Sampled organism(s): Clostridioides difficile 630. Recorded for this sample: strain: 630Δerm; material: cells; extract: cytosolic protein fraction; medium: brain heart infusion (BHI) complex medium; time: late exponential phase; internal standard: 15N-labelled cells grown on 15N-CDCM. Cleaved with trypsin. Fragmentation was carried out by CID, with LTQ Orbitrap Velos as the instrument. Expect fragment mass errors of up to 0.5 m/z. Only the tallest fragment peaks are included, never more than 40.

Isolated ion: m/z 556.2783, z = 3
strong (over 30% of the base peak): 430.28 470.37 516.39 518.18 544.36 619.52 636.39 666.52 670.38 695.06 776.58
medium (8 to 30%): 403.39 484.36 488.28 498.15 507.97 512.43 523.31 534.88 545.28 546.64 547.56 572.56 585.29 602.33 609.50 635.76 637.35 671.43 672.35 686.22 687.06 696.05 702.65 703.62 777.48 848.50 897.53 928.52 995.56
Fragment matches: 430.28 (y4), 544.36 (y5 +N), 672.35 (y6 +Q), 516.39 (y9++ +PDF), 523.31 (b4), 636.39 (b5 +I), 848.50 (b7 +PD), 995.56 (b8 +F), 619.52 (b10++ +QN), 545.28 (y5 13C), 637.35 (b5 13C)
Candidate: M(ox)IYVIPDFQNPTGR
Assignment confidence: confident
Other possibilities: none
Modifications: oxidation on M1; Mass error: -3.2 ppm; Matched intensity: 39%; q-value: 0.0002; Protein: Aminotransferase (CD630_36640, Q181R8); Location: 167-180; Species: Clostridioides difficile; Precursor neutral mass: 1665.813 Da